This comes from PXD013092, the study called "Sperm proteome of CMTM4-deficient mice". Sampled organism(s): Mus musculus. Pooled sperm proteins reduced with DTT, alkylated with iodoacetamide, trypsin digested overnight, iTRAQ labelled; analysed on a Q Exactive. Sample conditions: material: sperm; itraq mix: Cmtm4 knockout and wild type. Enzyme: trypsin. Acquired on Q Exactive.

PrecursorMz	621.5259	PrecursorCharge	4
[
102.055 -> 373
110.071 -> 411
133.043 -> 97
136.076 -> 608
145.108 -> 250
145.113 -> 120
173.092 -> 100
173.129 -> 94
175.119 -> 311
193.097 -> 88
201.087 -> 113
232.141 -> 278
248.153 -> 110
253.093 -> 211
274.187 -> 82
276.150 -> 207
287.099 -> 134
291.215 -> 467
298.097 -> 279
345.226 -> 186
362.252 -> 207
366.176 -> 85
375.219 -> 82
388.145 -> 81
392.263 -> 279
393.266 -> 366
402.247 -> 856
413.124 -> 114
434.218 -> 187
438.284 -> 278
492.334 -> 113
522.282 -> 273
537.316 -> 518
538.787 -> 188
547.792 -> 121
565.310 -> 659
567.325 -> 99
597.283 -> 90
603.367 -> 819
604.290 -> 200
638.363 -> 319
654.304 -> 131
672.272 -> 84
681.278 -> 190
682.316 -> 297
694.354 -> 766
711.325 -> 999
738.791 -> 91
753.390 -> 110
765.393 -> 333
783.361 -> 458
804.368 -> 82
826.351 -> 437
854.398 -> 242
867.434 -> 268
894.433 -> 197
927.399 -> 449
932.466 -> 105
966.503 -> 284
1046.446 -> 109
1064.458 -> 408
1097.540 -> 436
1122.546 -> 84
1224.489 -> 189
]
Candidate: [+144.1021]-SIGYEAELDHC[+57.0215]HTN[+0.9840]GGYC[+57.0215]VR
Reliability: very high, 99%
Calculated mass: 2482.0763 Da
From protein: Beta-defensin 2 (Defb2, P82020)
Position in protein: 27-46
Species: Mus musculus
Precursor neutral mass: 2482.074 Da
Marked peaks: 102.055 immonium E | 110.071 immonium H | 133.043 immonium C(cam) | 136.076 immonium Y | 145.108 tag ion | 173.092 EA-CO internal | 175.119 y1 | 201.087 EA internal | 232.141 b1 | 253.093 DH internal | 274.187 y2 | 298.097 HC[+57.0215] internal | 345.226 b2 | 366.176 LDH internal | 402.247 b3 | 413.124 DHC[+57.0215] internal | 434.218 y3 | 537.316 a4 | 565.310 b4 | 597.283 y4 | 654.304 y5 | 672.272 y11-H2O²⁺ | 681.278 y11²⁺ | 694.354 b5 | 711.325 y6 | 738.791 y12²⁺ | 765.393 b6 | 826.351 y7 | 894.433 b7 | 927.399 y8 | 1046.446 y9-H2O | 1064.458 y9 | 1122.546 b9 | 1224.489 y10